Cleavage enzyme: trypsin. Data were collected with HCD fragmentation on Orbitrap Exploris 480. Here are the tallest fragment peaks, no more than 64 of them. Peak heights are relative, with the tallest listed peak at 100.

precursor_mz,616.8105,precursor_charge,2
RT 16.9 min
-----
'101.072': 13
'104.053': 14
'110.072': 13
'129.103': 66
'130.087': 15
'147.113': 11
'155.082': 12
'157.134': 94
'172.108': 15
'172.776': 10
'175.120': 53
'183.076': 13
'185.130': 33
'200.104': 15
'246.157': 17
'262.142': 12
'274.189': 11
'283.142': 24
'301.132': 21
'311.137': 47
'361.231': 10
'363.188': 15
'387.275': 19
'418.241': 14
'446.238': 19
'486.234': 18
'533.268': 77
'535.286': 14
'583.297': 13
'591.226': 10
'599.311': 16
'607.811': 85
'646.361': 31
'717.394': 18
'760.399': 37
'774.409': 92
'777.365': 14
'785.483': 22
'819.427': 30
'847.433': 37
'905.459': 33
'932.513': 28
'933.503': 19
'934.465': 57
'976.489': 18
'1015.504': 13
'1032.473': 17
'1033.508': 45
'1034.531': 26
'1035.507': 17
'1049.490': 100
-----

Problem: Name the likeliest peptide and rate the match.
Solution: QAGAMGSQDIVR
Reliability: confident

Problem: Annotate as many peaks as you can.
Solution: 774.409 y7, 607.811 parent-H2O^2, 175.120 y1, 311.137 b4-NH3, 1033.508 y10, 905.459 y8, 387.275 y3, 717.394 y6, 976.489 y9, 172.108 a2, 200.104 b2, 104.053 imm M, 183.076 b2-NH3, 1015.504 y10-H2O, 101.072 a1, 274.189 y2

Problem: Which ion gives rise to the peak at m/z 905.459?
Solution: Assignment for m/z 905.459: y8, i.e. the last 8 residues (MGSQDIVR), charge 1+.

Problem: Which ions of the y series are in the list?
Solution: y1, y2, y3, y6, y7, y8, y9 and y10.